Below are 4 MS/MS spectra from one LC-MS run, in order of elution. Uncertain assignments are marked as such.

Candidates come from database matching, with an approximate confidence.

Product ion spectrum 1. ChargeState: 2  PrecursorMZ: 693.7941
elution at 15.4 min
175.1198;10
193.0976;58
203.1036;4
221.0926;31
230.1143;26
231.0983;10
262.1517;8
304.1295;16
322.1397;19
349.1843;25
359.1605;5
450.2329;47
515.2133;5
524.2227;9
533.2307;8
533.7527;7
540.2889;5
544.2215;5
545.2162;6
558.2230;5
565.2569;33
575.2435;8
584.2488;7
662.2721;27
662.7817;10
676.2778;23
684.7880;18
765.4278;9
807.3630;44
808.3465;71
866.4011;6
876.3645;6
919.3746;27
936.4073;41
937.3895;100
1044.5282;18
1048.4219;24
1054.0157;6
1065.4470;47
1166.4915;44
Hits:
- GYTQEN[Deamidated]QDTSSR (weak)
- GYTQENQ[Deamidated]DTSSR (weak)
Marked peaks for the first candidate:
m/z 175.1198: y1
m/z 193.0976: a2
m/z 221.0926: b2
m/z 230.1143: TQ internal
m/z 262.1517: y2
m/z 304.1295: b3-H2O
m/z 322.1397: b3
m/z 349.1843: y3
m/z 450.2329: y4
m/z 524.2227: y9-H2O++
m/z 533.2307: y9++
m/z 565.2569: y5
m/z 575.2435: y10-NH3++
m/z 684.7880: prec-H2O++
m/z 808.3465: y7
m/z 919.3746: y8-H2O
m/z 937.3895: y8
m/z 1048.4219: y9-NH3
m/z 1065.4470: y9
m/z 1166.4915: y10

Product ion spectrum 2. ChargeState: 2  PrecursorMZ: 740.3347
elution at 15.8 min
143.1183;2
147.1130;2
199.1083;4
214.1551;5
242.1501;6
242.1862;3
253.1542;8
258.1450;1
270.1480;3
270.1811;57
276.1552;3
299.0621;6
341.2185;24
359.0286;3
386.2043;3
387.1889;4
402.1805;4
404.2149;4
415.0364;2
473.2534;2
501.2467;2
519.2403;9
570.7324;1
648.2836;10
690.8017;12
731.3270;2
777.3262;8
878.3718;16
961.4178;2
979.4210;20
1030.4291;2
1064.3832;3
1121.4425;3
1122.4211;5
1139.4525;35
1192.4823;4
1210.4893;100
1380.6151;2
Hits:
- [Acetyl]-VKAC[Carbamidomethyl]TTEEDQEK (moderate)
- VK[Acetyl]AC[Carbamidomethyl]TTEEDQEK (very weak)
Marked peaks for the first candidate:
m/z 147.1130: y1
m/z 242.1862: a2
m/z 253.1542: b2-NH3
m/z 258.1450: y2-H2O
m/z 270.1811: b2
m/z 276.1552: y2
m/z 341.2185: b3
m/z 386.2043: y3-H2O
m/z 387.1889: y3-NH3
m/z 404.2149: y3
m/z 473.2534: a4
m/z 501.2467: b4
m/z 519.2403: y4
m/z 648.2836: y5
m/z 731.3270: prec-H2O++
m/z 777.3262: y6
m/z 878.3718: y7
m/z 979.4210: y8
m/z 1121.4425: y9-H2O
m/z 1122.4211: y9-NH3
m/z 1139.4525: y9
m/z 1192.4823: y10-H2O
m/z 1210.4893: y10

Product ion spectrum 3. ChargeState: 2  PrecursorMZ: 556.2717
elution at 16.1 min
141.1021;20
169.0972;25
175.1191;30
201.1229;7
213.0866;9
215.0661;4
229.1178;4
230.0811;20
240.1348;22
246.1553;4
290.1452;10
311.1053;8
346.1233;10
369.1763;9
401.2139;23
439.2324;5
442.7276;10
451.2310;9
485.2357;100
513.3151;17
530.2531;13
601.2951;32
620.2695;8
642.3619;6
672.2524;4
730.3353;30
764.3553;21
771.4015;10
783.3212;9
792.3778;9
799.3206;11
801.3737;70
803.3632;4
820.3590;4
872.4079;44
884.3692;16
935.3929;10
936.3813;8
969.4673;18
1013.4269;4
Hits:
- AAPAAQ[Deamidated]AEPER (very strong)
Marked peaks:
m/z 141.1021: AP-CO internal
m/z 169.0972: AP internal
m/z 175.1191: y1
m/z 240.1348: b3
m/z 369.1763: PAAQ[Deamidated] internal
m/z 401.2139: y3
m/z 485.2357: y9++
m/z 530.2531: y4
m/z 601.2951: y5
m/z 730.3353: y6
m/z 801.3737: y7
m/z 872.4079: y8
m/z 969.4673: y9

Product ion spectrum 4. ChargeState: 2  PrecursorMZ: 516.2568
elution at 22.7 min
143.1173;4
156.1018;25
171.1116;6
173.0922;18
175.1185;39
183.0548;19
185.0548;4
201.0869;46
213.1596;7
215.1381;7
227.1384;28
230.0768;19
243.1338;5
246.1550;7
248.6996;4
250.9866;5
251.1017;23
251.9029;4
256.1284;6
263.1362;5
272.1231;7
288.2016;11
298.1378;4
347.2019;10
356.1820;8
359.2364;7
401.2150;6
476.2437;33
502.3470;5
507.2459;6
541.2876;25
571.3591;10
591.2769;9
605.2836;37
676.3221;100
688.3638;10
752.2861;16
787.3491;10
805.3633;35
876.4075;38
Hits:
- [Acetyl]-LAEAEETAR (strong)
Marked peaks:
m/z 156.1018: b1
m/z 173.0922: TA internal
m/z 175.1185: y1
m/z 201.0869: AE internal
m/z 227.1384: b2
m/z 246.1550: y2
m/z 272.1231: AEA internal
m/z 347.2019: y3
m/z 356.1820: b3
m/z 476.2437: y4
m/z 507.2459: prec-H2O++
m/z 605.2836: y5
m/z 676.3221: y6
m/z 787.3491: y7-H2O
m/z 805.3633: y7
m/z 876.4075: y8

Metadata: Species sampled: Homo sapiens. Sample conditions: run type: fraction series; strain: Jurkat; material: cell lysate; extract: ubiquitinated peptides (COFRADIC enrichment); method: Q Exactive. The proteins were cleaved with trypsin. Fragmented using HCD.